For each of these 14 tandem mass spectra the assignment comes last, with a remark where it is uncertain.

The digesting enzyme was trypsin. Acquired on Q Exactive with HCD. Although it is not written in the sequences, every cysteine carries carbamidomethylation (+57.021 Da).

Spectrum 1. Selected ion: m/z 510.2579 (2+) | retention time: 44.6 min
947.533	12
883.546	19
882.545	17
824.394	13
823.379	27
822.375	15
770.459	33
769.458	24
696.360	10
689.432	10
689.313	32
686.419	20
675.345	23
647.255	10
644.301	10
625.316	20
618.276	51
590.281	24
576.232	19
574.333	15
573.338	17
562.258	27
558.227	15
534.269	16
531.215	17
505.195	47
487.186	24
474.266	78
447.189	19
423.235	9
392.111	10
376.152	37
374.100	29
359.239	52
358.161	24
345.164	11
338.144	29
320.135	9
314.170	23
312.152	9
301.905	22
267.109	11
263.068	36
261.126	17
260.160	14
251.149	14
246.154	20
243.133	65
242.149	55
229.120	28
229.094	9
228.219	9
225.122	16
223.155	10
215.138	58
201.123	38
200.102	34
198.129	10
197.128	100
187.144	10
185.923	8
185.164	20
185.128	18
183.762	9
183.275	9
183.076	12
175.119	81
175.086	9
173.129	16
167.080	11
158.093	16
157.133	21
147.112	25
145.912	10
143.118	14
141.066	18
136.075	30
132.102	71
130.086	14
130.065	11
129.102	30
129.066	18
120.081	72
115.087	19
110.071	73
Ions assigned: y1 at 132.102, y2 at 260.160, b2 at 243.133, b3 at 358.161, b4 at 505.195, b5 at 618.276, b6 at 689.313, y2-H2O at 242.149, y3-NH3 at 314.170, b2-H2O at 225.122, b4-H2O at 487.186, b6-CH4SO at 625.316, a2 at 215.138, a5 at 590.281, internal EDM[+15.9949]-H2O at 374.100, internal DM[+15.9949]L at 376.152, internal EDM[+15.9949] at 392.111, internal DM[+15.9949]LA at 447.189
Peptide call: LEDM[+15.9949]LAAQL
Estimated confidence: very likely, 95%
Molecular formula: C43H74N10O16S | Precursor mass error: +0.7 ppm | Order taken from the database: L1-E2

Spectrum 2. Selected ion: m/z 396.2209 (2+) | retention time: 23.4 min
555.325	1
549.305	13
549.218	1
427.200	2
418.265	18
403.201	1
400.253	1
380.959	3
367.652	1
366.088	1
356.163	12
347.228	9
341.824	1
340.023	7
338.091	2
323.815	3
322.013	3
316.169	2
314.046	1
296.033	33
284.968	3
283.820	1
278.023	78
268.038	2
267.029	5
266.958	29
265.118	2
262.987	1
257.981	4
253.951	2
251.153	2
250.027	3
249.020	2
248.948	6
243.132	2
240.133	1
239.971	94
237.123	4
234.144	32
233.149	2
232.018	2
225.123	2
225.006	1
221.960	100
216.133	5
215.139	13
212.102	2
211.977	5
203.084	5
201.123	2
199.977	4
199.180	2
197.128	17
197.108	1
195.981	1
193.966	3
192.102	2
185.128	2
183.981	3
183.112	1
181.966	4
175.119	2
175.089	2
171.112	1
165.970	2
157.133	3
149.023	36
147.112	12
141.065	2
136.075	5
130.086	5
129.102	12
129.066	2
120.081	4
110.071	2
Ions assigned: y1 at 147.112, y2 at 234.144, y3 at 347.228, y4 at 418.265, y5 at 549.305, b2 at 243.132, y1-H2O at 129.102, y1-NH3 at 130.086, y2-H2O at 216.133, y4-H2O at 400.253, y4-NH3^2+ at 201.123, b2-H2O at 225.123, b3-H2O at 356.163, b4-H2O at 427.200, a2 at 215.139
Peptide call: ELMAISK
Estimated confidence: very likely, 85%
Runners-up: anything else (long shot, 15%)
Molecular formula: C34H62N8O11S | Precursor mass error: +1.7 ppm | Order taken from the database: E1-L2

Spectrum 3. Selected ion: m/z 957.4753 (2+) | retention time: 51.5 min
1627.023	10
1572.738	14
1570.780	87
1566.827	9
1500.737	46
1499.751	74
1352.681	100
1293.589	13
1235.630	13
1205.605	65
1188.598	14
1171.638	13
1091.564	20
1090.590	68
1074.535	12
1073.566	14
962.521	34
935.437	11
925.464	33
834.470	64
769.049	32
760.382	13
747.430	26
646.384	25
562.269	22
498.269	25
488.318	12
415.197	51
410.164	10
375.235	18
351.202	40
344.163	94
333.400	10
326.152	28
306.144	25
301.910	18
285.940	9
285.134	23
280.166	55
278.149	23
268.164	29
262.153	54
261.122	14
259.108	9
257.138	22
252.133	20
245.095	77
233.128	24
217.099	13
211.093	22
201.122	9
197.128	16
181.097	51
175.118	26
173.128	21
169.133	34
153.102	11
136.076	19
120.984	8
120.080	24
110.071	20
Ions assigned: y1 at 175.118, y2 at 262.153, y3 at 375.235, y4 at 488.318, y6 at 646.384, y7 at 747.430, y8 at 834.470, y9 at 962.521, y10 at 1090.590, y11 at 1205.605, y12 at 1352.681, y13 at 1499.751, y14 at 1570.780, b2 at 245.095, b3 at 344.163, b4 at 415.197, b5 at 562.269, y10-NH3 at 1073.566, y11-NH3 at 1188.598, b2-CH4SO at 181.097, b3-CH4SO at 280.166, b3-H2O at 326.152, b4-CH4SO at 351.202, b5-CH4SO at 498.269, a2 at 217.099, internal PV-CO at 169.133, internal LS-CO at 173.128, internal PV at 197.128, internal LS at 201.122, internal PVA at 268.164, imm. F at 120.080
Peptide call: M[+15.9949]PVAFFDQQSTGTLLSR
Estimated confidence: near certain, 99%
Molecular formula: C84H132N22O27S | Precursor mass error: +0.4 ppm | Order taken from the database: M1-P2, G12-T13

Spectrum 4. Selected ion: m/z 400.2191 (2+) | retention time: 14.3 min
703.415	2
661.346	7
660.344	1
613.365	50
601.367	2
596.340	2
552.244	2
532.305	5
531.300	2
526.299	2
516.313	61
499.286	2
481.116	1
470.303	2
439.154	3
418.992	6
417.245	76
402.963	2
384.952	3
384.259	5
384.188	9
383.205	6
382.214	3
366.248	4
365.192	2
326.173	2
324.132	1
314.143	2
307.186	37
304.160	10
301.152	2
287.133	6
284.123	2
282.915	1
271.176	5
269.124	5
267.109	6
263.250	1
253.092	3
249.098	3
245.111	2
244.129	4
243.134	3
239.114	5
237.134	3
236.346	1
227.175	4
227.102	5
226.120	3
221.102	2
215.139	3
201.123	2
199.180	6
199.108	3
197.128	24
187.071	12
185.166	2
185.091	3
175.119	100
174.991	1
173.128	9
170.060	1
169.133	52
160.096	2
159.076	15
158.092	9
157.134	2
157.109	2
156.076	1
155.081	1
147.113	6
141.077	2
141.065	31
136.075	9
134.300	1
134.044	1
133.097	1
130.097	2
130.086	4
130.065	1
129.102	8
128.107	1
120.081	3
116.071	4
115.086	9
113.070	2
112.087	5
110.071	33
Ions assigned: y1 at 175.119, y2 at 304.160, y3 at 417.245, y4 at 516.313, y5 at 613.365, y5^2+ at 307.186, b2 at 187.071, b3 at 284.123, y1-H2O at 157.109, y1-NH3 at 158.092, y2-NH3 at 287.133, y4-NH3 at 499.286, y5-NH3 at 596.340, a2 at 159.076, internal PV-CO at 169.133, internal PV at 197.128, internal IE-CO at 215.139, internal IE at 243.134, imm. R-NH3 at 112.087
Peptide call: ADPVIER
Estimated confidence: likely, 80%
Runners-up: anything else (long shot, 20%)

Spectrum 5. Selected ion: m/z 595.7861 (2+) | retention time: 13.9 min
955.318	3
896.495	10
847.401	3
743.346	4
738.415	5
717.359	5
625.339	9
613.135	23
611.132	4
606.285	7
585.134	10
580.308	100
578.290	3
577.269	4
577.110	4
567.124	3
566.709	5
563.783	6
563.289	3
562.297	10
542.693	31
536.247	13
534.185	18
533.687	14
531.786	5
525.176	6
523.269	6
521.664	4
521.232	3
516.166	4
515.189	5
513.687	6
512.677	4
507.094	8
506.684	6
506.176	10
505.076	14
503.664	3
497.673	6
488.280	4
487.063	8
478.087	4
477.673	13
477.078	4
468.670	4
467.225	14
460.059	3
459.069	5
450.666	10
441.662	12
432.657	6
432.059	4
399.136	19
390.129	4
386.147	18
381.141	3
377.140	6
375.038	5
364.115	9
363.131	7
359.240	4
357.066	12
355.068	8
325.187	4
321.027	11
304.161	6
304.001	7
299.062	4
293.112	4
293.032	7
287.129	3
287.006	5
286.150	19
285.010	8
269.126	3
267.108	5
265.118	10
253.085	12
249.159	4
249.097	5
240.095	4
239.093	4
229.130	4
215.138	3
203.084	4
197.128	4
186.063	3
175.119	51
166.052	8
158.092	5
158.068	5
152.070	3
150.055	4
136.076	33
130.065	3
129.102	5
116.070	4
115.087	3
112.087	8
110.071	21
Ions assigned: y1 at 175.119, y3 at 359.240, y4 at 488.280, y5 at 625.339, y6 at 738.415, y8 at 896.495, y1-NH3 at 158.092, y2-NH3 at 229.130, parent-CH4SO^2+ at 563.783, imm. H at 110.071, imm. R-NH3 at 112.087
Peptide call: M[+15.9949]M[+15.9949]GTLHELAR
Estimated confidence: likely, 75%
Runners-up: anything else (long shot, 25%)

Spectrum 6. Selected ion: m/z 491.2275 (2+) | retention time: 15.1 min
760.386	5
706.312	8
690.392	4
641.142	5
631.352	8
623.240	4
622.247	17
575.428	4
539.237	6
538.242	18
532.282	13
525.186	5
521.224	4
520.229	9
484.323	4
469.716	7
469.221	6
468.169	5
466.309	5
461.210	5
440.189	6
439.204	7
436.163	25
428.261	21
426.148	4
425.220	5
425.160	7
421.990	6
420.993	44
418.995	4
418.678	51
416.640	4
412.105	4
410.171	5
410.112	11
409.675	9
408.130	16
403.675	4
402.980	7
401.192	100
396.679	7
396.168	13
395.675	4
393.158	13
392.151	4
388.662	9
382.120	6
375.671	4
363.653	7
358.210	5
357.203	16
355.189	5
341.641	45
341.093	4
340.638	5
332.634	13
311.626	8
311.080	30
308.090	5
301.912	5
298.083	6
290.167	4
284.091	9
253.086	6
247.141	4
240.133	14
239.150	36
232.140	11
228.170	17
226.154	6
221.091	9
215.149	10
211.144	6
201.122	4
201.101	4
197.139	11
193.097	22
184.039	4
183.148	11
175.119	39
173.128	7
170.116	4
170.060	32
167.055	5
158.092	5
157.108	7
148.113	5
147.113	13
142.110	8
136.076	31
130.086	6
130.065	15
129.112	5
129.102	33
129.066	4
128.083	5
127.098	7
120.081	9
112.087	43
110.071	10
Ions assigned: none
Peptide call: unidentified

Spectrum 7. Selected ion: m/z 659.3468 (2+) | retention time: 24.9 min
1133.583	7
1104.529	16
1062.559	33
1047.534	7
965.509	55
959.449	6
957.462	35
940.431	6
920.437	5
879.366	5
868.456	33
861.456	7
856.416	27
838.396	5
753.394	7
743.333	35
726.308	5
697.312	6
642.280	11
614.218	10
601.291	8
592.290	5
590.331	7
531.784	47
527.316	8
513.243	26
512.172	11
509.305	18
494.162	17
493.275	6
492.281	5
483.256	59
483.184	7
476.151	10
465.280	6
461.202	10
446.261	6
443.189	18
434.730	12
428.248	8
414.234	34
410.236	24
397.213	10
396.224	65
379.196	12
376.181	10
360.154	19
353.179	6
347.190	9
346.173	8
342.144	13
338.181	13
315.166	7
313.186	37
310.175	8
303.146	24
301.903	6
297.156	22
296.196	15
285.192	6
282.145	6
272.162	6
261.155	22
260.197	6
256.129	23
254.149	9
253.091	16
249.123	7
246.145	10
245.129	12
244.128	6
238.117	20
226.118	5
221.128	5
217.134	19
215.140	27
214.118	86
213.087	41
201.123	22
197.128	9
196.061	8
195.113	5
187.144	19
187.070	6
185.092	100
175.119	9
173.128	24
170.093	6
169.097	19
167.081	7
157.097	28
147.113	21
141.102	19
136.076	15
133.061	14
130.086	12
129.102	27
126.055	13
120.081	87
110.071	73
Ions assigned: y1 at 147.113, y2 at 310.175, y7 at 868.456, y7^2+ at 434.730, y8 at 965.509, y8^2+ at 483.256, y9 at 1062.559, y9^2+ at 531.784, b2 at 185.092, b3 at 256.129, b4 at 353.179, y1-H2O at 129.102, y1-NH3 at 130.086, b2-H2O at 167.081, b3-H2O at 238.117, a2 at 157.097, internal PAQ at 297.156, internal PAQV at 396.224, internal PPAQV at 493.275, internal PPPAQV at 590.331, imm. Y at 136.076
Peptide call: SPAPPPAQVYYK
Estimated confidence: very likely, 90%
Molecular formula: C63H92N14O17 | Precursor mass error: +1.9 ppm | Order taken from the database: S1-P2, P6-Y10

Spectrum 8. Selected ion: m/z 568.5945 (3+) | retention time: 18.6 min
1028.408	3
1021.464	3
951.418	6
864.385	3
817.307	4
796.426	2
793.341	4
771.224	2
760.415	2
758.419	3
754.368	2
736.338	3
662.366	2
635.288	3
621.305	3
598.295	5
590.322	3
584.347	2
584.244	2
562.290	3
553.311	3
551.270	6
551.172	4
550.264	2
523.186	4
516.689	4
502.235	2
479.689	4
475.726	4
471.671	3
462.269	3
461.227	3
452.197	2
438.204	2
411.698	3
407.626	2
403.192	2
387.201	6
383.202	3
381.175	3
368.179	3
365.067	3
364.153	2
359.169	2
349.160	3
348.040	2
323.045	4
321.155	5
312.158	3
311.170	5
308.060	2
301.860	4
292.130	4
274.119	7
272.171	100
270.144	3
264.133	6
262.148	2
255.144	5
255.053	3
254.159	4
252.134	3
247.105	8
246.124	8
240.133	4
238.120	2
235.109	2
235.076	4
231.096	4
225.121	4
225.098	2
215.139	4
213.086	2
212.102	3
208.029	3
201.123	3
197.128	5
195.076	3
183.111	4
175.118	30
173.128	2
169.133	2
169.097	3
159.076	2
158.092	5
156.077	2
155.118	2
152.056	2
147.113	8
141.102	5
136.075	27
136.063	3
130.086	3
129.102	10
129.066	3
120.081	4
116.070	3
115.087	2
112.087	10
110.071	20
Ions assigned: y1 at 175.118, y2 at 272.171, y3 at 387.201, y4 at 502.235, y6 at 736.338, y7 at 793.341, y8 at 864.385, y9 at 951.418, b2 at 292.130, y1-NH3 at 158.092, y2-NH3 at 255.144, b2-H2O at 274.119, b5-H2O at 598.295, b6-H2O^2+ at 368.179, b7-H2O^2+ at 411.698, b9-H2O^2+ at 475.726, a2 at 264.133, internal AG at 129.066, internal SA at 159.076, internal PN at 212.102, internal DP at 213.086, internal HS at 225.098, internal AY at 235.109, internal PNH at 349.160, imm. H at 110.071, imm. R-NH3 at 112.087, imm. Y at 136.075
Peptide call: QYLPNHSAGAYDDPR
Estimated confidence: very likely, 85%
Runners-up: anything else (long shot, 15%)
Molecular formula: C74H106N22O25 | Precursor mass error: -4.9 ppm | Order taken from the database: Q1-Y2, L3-H6, A10-Y11

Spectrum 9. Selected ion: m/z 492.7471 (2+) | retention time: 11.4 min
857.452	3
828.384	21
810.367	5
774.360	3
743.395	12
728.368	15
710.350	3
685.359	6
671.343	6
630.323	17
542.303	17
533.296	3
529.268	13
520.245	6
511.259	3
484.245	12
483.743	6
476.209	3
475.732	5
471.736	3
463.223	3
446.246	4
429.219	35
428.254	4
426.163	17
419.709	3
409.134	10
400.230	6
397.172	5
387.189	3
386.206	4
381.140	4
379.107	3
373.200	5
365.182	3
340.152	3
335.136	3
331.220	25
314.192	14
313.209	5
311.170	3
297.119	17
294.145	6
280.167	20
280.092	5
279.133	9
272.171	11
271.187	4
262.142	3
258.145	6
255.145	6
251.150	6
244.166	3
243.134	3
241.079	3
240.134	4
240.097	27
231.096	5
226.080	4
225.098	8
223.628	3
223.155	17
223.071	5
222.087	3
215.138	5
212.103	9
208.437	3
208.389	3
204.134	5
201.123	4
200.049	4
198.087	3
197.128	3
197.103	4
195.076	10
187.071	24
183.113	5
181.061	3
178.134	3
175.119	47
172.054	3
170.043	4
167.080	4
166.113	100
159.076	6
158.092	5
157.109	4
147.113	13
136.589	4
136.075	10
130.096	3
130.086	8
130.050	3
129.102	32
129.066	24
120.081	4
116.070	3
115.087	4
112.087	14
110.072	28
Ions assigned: y1 at 175.119, y2 at 331.220, y3 at 446.246, y4^2+ at 280.167, y6^2+ at 373.200, b2 at 240.097, b3 at 297.119, b4 at 426.163, b7 at 810.367, y1-H2O at 157.109, y1-NH3 at 158.092, y2-H2O at 313.209, y2-NH3 at 314.192, y3-NH3 at 429.219, y4-NH3 at 542.303, y5-NH3 at 671.343, y6-NH3 at 728.368, b2-H2O at 222.087, b2-NH3 at 223.071, b3-NH3 at 280.092, b4-NH3 at 409.134, b7-NH3^2+ at 397.172, a2 at 212.103, parent-H2O^2+ at 483.743, imm. R-NH3 at 112.087
Peptide call: [-17.0265]-QQGEIDRR
Estimated confidence: very likely, 95%
Molecular formula: C39H65N15O15 | Precursor mass error: +1.2 ppm | Order taken from the database: Q1-Q2

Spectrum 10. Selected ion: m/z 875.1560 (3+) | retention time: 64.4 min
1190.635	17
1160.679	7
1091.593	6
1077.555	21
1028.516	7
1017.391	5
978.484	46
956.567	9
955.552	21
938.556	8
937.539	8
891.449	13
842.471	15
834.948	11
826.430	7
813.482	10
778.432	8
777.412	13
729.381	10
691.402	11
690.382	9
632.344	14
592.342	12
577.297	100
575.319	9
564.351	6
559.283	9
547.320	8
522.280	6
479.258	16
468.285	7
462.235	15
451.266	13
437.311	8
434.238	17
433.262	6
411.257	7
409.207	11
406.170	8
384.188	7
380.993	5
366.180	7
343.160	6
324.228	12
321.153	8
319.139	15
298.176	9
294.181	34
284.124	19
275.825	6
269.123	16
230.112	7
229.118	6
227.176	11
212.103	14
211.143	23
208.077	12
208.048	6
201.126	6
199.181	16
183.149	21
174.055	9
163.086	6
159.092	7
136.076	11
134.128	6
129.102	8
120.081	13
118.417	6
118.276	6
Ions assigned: none
Peptide call: not identified

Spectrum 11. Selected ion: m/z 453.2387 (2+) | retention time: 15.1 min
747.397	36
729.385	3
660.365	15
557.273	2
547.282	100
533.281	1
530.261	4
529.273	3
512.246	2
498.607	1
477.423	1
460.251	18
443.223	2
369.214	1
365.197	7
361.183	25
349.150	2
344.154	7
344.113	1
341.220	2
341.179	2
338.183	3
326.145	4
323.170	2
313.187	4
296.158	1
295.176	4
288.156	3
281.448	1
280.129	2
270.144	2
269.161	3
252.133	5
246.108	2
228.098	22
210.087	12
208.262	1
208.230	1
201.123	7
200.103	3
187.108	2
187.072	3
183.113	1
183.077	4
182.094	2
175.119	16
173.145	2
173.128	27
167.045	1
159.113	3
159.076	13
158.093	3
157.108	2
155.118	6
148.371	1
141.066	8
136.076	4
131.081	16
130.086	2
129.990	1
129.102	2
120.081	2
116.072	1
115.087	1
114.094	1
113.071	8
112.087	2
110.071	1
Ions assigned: y1 at 175.119, y3 at 361.183, y4 at 460.251, y5 at 547.282, y6 at 660.365, y7 at 747.397, b2 at 159.076, b3 at 246.108, y1-H2O at 157.108, y1-NH3 at 158.093, y3-NH3 at 344.154, y4-NH3 at 443.223, y5-H2O at 529.273, y5-NH3 at 530.261, y7-H2O at 729.385, y7-H2O^2+ at 365.197, b2-H2O at 141.066, b3-H2O at 228.098, b4-H2O at 341.179, a2 at 131.081, internal SV-CO at 159.113, internal SI-CO at 173.128, internal SI-H2O at 183.113, internal GE at 187.072, internal SV at 187.108, internal SI at 201.123, internal SIS-H2O at 270.144, internal SIS at 288.156, imm. R-NH3 at 112.087
Peptide call: GTSISVGER
Estimated confidence: very likely, 95%
Molecular formula: C36H64N12O15 | Precursor mass error: +1.6 ppm | Order taken from the database: G1-T2, G7-E8

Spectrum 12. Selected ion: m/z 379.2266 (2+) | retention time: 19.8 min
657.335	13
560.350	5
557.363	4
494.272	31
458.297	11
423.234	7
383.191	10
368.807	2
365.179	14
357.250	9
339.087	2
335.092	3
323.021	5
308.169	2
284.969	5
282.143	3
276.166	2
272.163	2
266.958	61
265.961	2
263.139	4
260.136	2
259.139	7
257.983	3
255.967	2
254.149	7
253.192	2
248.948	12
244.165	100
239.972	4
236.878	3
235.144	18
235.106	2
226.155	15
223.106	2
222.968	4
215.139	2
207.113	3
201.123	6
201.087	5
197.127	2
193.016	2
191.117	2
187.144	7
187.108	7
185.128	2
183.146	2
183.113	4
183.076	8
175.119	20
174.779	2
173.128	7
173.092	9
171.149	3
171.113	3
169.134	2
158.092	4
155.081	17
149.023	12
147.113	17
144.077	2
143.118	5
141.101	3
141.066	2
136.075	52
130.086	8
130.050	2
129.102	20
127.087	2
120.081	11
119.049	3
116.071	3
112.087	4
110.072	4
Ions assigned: y1 at 147.113, y2 at 244.165, y3 at 357.250, y5 at 557.363, b1 at 130.050, b2 at 201.087, y1-H2O at 129.102, y1-NH3 at 130.086, y2-H2O at 226.155, b2-H2O at 183.076, b4-H2O at 383.191, a2 at 173.092, internal AIS-H2O at 254.149, internal AIS at 272.163
Peptide call: [+42.0106]-SAISIPK
Estimated confidence: likely, 70%
Runners-up: anything else (long shot, 30%)

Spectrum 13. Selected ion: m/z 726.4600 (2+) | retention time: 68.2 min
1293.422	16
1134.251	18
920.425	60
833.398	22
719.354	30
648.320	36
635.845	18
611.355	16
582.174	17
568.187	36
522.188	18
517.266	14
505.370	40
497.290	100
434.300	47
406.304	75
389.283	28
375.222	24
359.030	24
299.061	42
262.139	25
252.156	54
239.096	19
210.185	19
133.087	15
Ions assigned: none
Peptide call: no confident match

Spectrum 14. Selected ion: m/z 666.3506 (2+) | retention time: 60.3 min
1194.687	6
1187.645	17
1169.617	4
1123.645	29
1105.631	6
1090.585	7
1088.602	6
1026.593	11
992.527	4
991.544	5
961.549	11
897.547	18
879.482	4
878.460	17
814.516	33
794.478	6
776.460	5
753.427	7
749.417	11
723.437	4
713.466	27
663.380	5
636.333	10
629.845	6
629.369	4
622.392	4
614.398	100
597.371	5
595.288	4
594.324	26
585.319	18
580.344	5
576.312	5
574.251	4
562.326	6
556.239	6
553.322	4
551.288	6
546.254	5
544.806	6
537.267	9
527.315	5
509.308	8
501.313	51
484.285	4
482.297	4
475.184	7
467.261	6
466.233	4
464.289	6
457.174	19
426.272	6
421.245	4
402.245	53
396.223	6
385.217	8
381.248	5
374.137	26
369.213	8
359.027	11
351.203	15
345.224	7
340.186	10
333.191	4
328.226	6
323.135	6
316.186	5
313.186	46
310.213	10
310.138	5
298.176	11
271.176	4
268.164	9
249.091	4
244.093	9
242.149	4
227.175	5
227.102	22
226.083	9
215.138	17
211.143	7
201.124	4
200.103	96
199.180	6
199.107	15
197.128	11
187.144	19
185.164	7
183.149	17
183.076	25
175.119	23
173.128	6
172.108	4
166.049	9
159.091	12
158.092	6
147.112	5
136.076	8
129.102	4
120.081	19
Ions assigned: y1 at 147.112, y3 at 351.203, y4 at 466.233, y5 at 537.267, y6 at 636.333, y7 at 749.417, y8 at 878.460, y9 at 991.544, y10 at 1088.602, y10^2+ at 544.806, b2 at 244.093, y1-H2O at 129.102, y3-H2O at 333.191, b2-H2O at 226.083, b3-H2O at 323.135, imm. F at 120.081
Peptide call: ENPLEIVADGFK
Estimated confidence: very likely, 90%
Molecular formula: C60H94N14O20 | Precursor mass error: +7.3 ppm | Order taken from the database: E1-N2, G10-F11